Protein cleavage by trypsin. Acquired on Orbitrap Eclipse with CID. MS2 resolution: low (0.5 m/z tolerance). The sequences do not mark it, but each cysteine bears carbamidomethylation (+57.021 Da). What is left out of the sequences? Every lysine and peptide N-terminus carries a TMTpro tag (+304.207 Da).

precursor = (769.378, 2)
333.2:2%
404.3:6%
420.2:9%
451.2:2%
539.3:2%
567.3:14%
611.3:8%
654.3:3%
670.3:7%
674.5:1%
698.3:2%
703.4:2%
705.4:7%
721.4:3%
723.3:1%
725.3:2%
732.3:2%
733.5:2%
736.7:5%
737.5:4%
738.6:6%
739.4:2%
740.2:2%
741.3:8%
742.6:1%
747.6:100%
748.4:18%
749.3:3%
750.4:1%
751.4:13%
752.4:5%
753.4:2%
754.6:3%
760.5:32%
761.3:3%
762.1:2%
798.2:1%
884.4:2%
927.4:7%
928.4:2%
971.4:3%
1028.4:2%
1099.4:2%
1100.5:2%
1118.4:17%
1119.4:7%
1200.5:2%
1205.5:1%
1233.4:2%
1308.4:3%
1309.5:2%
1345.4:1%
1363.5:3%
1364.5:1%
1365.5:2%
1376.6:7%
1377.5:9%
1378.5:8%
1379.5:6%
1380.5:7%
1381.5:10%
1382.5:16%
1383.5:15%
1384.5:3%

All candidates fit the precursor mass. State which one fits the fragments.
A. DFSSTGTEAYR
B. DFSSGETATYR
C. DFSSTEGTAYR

Answer: B, DFSSGETATYR.

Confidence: 0.99
Marked peaks: 420.2 = b1, 567.3 = b2, 611.3 = y5, 654.3 = b3, 741.3 = b4, 760.5 = precursor-H2O++, 884.4 = y8, 927.4 = b6, 928.4 = b6 iso1, 971.4 = y9, 1099.4 = b8, 1118.4 = y10, 1119.4 = y10 iso1, 1200.5 = b9, 1363.5 = b10, 1364.5 = b10 iso1